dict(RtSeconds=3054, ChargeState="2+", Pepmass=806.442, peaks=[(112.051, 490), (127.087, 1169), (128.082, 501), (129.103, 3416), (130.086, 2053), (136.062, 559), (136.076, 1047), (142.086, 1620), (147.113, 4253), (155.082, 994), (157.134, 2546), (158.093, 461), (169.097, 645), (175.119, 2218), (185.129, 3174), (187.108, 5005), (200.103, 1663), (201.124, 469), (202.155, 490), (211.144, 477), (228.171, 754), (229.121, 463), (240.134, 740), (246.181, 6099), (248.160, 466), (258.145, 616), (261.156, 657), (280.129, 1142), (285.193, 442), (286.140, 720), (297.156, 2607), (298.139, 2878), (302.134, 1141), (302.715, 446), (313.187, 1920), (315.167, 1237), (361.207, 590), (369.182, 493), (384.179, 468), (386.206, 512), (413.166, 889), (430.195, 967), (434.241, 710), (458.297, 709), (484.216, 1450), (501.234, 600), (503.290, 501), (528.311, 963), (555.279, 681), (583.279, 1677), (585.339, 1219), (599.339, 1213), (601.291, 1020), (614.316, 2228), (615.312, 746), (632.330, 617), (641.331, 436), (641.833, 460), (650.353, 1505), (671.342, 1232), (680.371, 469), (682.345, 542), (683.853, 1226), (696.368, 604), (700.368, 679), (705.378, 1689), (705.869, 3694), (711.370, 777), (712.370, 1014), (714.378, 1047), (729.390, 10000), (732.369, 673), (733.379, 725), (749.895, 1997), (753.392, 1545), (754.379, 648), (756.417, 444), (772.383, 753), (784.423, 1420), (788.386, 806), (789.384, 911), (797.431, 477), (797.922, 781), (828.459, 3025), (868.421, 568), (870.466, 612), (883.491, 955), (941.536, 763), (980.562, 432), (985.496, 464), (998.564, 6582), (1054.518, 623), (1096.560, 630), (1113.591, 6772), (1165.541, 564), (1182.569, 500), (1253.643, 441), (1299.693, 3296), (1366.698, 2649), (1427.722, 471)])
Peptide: LAQK[Carboxymethyl]DGLVPRDDVK
Confidence: leaning, 75%
Lower-ranked matches: anything else, doubtful, 25%
Observed mass: 1610.869 Da
Interpreted peaks: 729.390 is y6 | 1113.591 is y10 | 998.564 is y9 | 246.181 is y2 | 147.113 is y1 | 705.869 is y12-NH3++ | 129.103 is y1-H2O | 1299.693 is y11 | 185.129 is b2 | 828.459 is y7 | 1366.698 is b12 | 157.134 is a2 | 614.316 is b5 | 130.086 is y1-NH3 | 749.895 is y13++ | 313.187 is b3 | 705.378 is y12-H2O++ | 200.103 is int(AQ) | 650.353 is y11++ | 484.216 is int(PRDD) | 784.423 is b7 | 315.167 is int(QK[Carboxymethyl]) | 671.342 is b6 | 683.853 is b12++ | 302.134 is int(K[Carboxymethyl]D) | 714.378 is y12++ | 712.370 is y6-NH3 | 430.195 is int(QK[Carboxymethyl]D) | 883.491 is b8 | 797.922 is precursor-NH3++ | 711.370 is y6-H2O | 941.536 is y8 | 228.171 is y2-H2O | 615.312 is y5-NH3 | 733.379 is b13++ | 286.140 is int(DGL) | 1096.560 is y10-NH3 | 632.330 is y5 | 501.234 is int(AQK[Carboxymethyl]D) | 361.207 is y3 | 386.206 is int(AQK[Carboxymethyl]) | 797.431 is precursor-H2O++ | 641.833 is y11-NH3++ | 285.193 is a3 | 980.562 is y9-H2O

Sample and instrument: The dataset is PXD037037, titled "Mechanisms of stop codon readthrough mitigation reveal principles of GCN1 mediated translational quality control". Species in the dataset: Caenorhabditis elegans and Homo sapiens. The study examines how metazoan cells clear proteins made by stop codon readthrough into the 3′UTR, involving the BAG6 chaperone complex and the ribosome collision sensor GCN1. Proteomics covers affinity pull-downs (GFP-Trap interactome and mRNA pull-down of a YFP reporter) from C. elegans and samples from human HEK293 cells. Enzymatic digestion was performed using trypsin. Acquisition: HCD on Q Exactive HF.